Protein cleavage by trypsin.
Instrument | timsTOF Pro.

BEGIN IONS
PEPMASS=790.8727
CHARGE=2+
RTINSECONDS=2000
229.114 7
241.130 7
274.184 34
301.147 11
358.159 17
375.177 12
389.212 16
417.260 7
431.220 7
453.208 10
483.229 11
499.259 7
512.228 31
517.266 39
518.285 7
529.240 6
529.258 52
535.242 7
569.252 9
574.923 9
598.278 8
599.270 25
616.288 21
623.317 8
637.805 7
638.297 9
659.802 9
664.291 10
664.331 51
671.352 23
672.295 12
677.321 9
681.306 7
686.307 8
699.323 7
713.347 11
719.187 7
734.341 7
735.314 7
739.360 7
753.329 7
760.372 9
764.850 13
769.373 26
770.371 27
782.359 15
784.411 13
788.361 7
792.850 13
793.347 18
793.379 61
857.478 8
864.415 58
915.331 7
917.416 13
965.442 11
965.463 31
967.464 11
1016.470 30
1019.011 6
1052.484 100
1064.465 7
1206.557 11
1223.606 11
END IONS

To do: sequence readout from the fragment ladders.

The precursor at m/z 790.8727 with charge 2+ has a neutral mass of 1579.731 Da.

Reading from the C-terminal end, the y series starts at water plus a proton (19.018):
y2 274.184: +255.166 = a gap, perhaps R + V
y3 389.212: +115.028 = D
y4 517.266: +128.054 = Q
y5 664.331: +147.065 = F
y6 793.379: +129.048 = E
y7 864.415: +71.036 = A
y8 965.463: +101.048 = T
y9 1052.484: +87.021 = S
The whole peptide (MH+) lies 528.25 above the last y ion, matching a stretch of undetermined residues

With a proton (1.007) as the starting point, the b ladder from the N-terminus reads:
b2 229.114: +228.107 = a gap, perhaps D + L/I, or E + V, or M + P
b3 358.159: +129.045 = E
b4 529.258: +171.099 = K(+43.01)
b5 616.288: +87.030 = S
b7 788.361: +172.073 = a gap, perhaps A + T
b8 917.416: +129.055 = E
b9 1064.465: +147.049 = F

Result: (228.107 Da)EK(carb)STAEFQD(255.166 Da), incomplete where a mass is shown.

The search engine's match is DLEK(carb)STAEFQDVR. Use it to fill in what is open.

Gap 228.107 -> DL (228.111)
Gap 255.166 -> VR (255.170)
The peptide's calculated mass is 1579.748 Da.

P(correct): 90%
Peaks accounted for: 274.184 = y2+; 389.212 = y3+; 517.266 = y4+; 664.331 = y5+; 793.379 = y6+; 864.415 = y7+; 965.463 = y8+; 483.229 = y8++; 1052.484 = y9+; 1223.606 = y10+; 229.114 = b2+; 358.159 = b3+; 529.258 = b4+; 616.288 = b5+; 788.361 = b7+; 917.416 = b8+; 1064.465 = b9+; 499.259 = y4-H2O+; 1206.557 = y10-NH3+; 512.228 = b4-NH3+; 598.278 = b5-H2O+; 599.270 = b5-NH3+; 699.323 = b6-H2O+; 770.371 = b7-H2O+; 782.359 = precursor-NH3++; 301.147 = int. EK(carb); 431.220 = int. K(carb)STA